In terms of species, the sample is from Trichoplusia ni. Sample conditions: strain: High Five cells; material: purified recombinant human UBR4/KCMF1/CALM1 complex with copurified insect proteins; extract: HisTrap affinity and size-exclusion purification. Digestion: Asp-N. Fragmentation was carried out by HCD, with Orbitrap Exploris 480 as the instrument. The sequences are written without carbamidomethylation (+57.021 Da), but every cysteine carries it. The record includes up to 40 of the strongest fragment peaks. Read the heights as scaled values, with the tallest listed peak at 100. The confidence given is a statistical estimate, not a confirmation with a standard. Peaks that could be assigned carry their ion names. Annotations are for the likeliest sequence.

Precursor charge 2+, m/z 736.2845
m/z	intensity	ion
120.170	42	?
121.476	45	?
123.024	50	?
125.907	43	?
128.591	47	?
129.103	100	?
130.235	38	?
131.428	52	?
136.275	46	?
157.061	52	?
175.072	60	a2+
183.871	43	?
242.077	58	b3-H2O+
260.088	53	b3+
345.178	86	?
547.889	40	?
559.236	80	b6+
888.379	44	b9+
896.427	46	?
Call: DSGIDANSQGSCSSS, 0.60